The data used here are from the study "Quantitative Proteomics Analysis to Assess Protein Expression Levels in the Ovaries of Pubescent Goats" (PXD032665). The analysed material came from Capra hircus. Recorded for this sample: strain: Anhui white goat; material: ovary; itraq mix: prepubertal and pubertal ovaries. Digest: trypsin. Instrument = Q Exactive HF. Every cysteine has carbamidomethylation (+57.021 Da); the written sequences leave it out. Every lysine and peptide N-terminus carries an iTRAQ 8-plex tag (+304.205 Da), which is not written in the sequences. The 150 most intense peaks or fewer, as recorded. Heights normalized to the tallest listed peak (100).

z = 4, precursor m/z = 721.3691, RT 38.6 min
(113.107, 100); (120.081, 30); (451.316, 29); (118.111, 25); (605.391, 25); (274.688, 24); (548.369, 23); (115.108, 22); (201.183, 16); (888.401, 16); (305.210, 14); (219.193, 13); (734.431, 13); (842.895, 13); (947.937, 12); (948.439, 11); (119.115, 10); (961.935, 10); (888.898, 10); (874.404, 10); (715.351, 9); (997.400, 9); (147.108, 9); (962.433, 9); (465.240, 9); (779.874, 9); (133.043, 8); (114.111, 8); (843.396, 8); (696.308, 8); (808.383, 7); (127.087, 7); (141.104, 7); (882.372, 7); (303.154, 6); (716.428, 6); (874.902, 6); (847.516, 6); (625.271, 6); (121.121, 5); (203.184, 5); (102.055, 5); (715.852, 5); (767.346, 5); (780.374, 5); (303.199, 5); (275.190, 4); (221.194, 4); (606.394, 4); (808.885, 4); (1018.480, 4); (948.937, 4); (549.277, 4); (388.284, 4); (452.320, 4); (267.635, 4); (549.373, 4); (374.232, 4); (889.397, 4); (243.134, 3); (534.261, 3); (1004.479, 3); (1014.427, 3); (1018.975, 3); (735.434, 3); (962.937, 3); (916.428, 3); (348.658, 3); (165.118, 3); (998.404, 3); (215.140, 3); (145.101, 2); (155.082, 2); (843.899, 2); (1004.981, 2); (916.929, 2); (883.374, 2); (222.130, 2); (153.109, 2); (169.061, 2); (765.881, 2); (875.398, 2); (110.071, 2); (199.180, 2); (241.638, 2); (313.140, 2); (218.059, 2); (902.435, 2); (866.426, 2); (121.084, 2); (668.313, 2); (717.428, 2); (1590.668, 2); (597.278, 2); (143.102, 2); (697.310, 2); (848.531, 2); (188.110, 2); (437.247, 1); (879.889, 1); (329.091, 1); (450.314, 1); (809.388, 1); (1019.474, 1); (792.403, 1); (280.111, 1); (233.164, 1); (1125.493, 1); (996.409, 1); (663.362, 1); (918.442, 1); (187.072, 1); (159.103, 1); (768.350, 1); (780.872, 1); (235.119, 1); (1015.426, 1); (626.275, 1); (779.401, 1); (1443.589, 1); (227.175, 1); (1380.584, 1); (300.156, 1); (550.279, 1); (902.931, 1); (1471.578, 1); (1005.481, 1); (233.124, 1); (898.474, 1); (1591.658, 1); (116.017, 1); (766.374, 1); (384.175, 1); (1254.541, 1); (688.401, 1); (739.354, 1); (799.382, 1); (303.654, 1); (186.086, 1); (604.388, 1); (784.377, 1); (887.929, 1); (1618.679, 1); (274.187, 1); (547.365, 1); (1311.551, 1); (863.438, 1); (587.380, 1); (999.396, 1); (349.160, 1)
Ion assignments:
113.107	reporter
451.316	y1
118.111	reporter
605.391	y3
274.688	y2²⁺
548.369	y2
115.108	reporter
888.401	b10²⁺
305.210	tag ion
734.431	y4
119.115	reporter
961.935	b11²⁺
888.898	b10²⁺+i
715.351	b7²⁺
997.400	b6
962.433	b11²⁺+i
465.240	b1
779.874	b8²⁺
133.043	imm. C(cam)
114.111	reporter
696.308	b3
808.383	b9²⁺
127.087	int. GP-CO
882.372	b5
716.428	y4-H2O
847.516	y5
625.271	b2
121.121	reporter
102.055	imm. E
715.852	b7²⁺+i
767.346	b4
780.374	b8²⁺+i
303.199	y3²⁺
275.190	y2²⁺+i
606.394	y3+i
808.885	b9²⁺+i
1018.480	b12²⁺
452.320	y1+i
549.373	y2+i
889.397	b10²⁺+2i
243.134	int. LE
1018.975	b12²⁺+i
735.434	y4+i
962.937	b11²⁺+2i
998.404	b6+i
215.140	int. LE-CO
155.082	int. GP
883.374	b5+i
199.180	int. LL-CO
218.059	int. GC
668.313	a3
717.428	y4-H2O+i
597.278	a2
697.310	b3+i
437.247	a1
879.889	b10-NH3²⁺
809.388	b9²⁺+2i
1019.474	b12²⁺+2i
792.403	int. DDKE
663.362	int. DDK
187.072	int. AD
768.350	b4+i
780.872	b8²⁺+2i
626.275	b2+i
779.401	int. KEGC
227.175	int. LL
300.156	int. LEG
739.354	a4
799.382	b9-H2O²⁺
587.380	y3-H2O
Best candidate: CCAADDKEGCFLLEGPK
Posterior probability: 0.99
Modified residues: only the fixed ones | Molecular formula: C102[13C]21H200N31[15N]3O38S3 | Calculated monoisotopic mass: 2881.4541 Da | Share of listed intensity explained: 67% | Backbone bonds with an ion: 16 of 16 | Observed mass: 2881.447 Da | Order taken from the database: none